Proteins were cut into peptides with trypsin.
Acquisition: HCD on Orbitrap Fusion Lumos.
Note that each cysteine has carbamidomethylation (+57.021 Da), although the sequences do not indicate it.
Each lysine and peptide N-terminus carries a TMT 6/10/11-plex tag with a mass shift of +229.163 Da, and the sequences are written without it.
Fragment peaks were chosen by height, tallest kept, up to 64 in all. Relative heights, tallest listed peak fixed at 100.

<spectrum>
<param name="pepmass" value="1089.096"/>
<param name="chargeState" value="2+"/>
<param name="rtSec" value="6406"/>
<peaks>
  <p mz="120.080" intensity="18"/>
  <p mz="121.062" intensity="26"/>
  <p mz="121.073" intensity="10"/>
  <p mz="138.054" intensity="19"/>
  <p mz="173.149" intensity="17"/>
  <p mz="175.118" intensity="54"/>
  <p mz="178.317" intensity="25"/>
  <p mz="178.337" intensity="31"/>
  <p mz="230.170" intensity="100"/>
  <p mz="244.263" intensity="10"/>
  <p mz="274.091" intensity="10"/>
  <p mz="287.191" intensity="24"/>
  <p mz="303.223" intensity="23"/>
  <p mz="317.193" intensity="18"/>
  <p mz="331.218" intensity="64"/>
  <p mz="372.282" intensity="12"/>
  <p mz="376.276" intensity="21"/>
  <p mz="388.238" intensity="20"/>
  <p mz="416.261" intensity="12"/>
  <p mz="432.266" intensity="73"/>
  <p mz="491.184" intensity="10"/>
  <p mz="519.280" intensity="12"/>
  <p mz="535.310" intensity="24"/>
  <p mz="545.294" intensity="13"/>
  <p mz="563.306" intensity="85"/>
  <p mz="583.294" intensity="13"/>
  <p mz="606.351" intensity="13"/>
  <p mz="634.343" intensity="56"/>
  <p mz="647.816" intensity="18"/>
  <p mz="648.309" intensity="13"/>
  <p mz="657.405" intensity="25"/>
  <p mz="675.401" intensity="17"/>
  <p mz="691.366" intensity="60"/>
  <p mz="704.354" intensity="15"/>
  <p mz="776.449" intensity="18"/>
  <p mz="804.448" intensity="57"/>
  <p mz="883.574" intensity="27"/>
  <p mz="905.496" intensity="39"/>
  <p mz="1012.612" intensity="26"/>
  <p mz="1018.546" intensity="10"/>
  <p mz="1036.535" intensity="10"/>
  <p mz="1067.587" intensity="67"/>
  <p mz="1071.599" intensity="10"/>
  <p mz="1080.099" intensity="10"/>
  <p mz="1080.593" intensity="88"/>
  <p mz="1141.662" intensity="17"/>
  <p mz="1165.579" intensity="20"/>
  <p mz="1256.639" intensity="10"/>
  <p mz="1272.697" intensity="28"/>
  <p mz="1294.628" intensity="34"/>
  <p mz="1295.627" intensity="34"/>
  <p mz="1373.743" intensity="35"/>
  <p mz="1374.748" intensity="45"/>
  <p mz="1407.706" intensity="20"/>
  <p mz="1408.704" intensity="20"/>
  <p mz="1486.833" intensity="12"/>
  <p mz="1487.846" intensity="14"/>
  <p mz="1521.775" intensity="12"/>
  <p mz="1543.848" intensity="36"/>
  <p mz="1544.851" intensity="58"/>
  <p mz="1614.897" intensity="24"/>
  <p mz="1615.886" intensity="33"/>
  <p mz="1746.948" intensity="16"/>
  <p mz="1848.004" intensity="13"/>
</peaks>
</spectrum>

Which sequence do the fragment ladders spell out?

The precursor has m/z 1089.096 and charge 2+, which gives a neutral mass of 2176.177 Da.

y ions: C-terminus first, starting mass water plus a proton (19.018):
y1 175.118: +156.100 = R
y3 317.193: +142.075 = possibly A + A
y4 416.261: +99.068 = V
y6 657.405: +241.144 = a gap (could be L/I + Q, in either order)
y8 883.574: +226.169 = possibly L/I + L/I
y9 1012.612: +129.038 = E
y10 1141.662: +129.050 = E
y11 1272.697: +131.035 = M
y12 1373.743: +101.046 = T
y13 1486.833: +113.090 = L/I
y14 1543.848: +57.015 = G
y15 1614.897: +71.049 = A
From the final y ion to the whole peptide (MH+): 562.29 = a gap (could be M(+15.99) + W, after taking off the terminal +229.16, in either order)

b-ion ladder, read starting at the N-terminus, from a single proton (1.007):
b1 331.218: +330.211 = T with the terminal +229.16
b2 432.266: +101.048 = T
b3 563.306: +131.040 = M
b4 634.343: +71.037 = A
b5 691.366: +57.023 = G
b6 804.448: +113.082 = L/I
b7 905.496: +101.048 = T
b8 1036.535: +131.039 = M
b9 1165.579: +129.044 = E
b10 1294.628: +129.049 = E
b11 1407.706: +113.078 = L/I

Joining the ladders at b 1407.706 and y 657.405: 113.08 = L/I

These singly charged ions give only part of the sequence: TTMAGLTMEELL[241.144 Da]V[142.075 Da]R. L is written for L/I.

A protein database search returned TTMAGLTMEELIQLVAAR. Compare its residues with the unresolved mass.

QL accounts for the 241.144 gap (calc. 241.143).
AA accounts for the 142.075 gap (calc. 142.074).
Total: 2176.180 Da calculated, 2176.177 Da from the precursor.

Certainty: almost certain, 99%
Marked peaks: {"230.170": "cleaved tag", "1080.593": "p-NH3^2+", "563.306": "b3", "432.266": "b2", "331.218": "b1", "691.366": "b5", "1544.851": "y14 M+1", "804.448": "b6", "634.343": "b4", "175.118": "y1", "1374.748": "y12 M+1", "905.496": "b7", "1543.848": "y14", "1373.743": "y12", "1295.627": "b10 M+1", "1294.628": "b10", "1272.697": "y11", "883.574": "y8", "1012.612": "y9", "657.405": "y6", "535.310": "a3", "1614.897": "y15", "303.223": "a1", "1408.704": "b11 M+1", "1407.706": "b11", "1165.579": "b9", "317.193": "y3", "776.449": "a6", "1141.662": "y10", "1487.846": "y13 M+1", "606.351": "a4", "545.294": "b3-H2O", "416.261": "y4", "1486.833": "y13", "1080.099": "p-H2O^2+", "1036.535": "b8", "491.184": "internal-TMEE"}